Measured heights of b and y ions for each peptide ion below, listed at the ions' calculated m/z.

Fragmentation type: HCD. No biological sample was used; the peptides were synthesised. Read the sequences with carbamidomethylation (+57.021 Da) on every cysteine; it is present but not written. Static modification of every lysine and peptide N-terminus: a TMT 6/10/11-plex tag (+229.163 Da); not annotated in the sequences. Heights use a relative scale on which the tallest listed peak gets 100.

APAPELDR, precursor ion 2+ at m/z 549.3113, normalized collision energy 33
175.119	100	y1+
290.146	2	y2+
301.207	98	b1+
315.166	2	y5++
398.260	3	b2+
399.211	2	y7++
403.230	27	y3+
469.297	30	b3+
629.325	8	y5+
695.393	30	b5+
700.362	2	y6+
797.415	64	y7+
808.477	6	b6+
923.504	31	b7+

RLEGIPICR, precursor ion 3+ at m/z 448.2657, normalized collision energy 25
175.119	29	y1+
193.639	7	b1++
250.181	3	b2++
273.147	54	y4++
314.703	33	b3++
335.150	6	y2+
343.213	26	b4++
399.755	47	b5++
504.824	55	b7++
545.286	100	y4+
584.839	30	b8++
658.370	4	y5+
715.392	24	y6+
798.503	13	b5+
957.519	3	y8+

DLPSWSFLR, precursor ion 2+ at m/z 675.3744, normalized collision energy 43
175.119	58	y1+
288.203	6	y2+
345.197	100	b1+
435.271	4	y3+
458.281	36	b2+
522.303	4	y4+
555.334	4	b3+
642.366	18	b4+
708.383	3	y5+
795.415	3	y6+
828.445	6	b5+
892.468	16	y7+
915.477	9	b6+
1005.552	25	y8+
1062.546	2	b7+
1175.630	2	b8+

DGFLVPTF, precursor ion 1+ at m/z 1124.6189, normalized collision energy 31
267.134	1	y2+
345.197	5	b1+
364.187	3	y3+
402.219	3	b2+
463.255	1	y4+
549.287	37	b3+
662.371	100	b4+
761.440	84	b5+
858.492	1	b6+

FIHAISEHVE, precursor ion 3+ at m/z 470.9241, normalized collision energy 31
148.060	35	y1+
247.129	24	y2+
314.194	100	b3++
349.713	42	b4++
377.239	15	b1+
406.255	15	b5++
490.323	76	b2+
514.292	52	b7++
582.822	65	b8++
600.262	22	y5+
627.382	21	b3+
713.346	25	y6+
784.384	24	y7+
811.503	16	b5+

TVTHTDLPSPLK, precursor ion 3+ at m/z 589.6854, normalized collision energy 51
293.710	7	y3++
331.218	52	b1+
334.700	17	b4++
376.276	93	y1+
385.224	10	b5++
430.286	72	b2+
442.737	22	b6++
489.360	36	y2+
531.334	100	b3+
586.413	38	y3+
668.393	6	b4+
669.385	1	y10++
673.445	14	y4+
769.441	1	b5+
770.497	5	y5+
884.468	5	b6+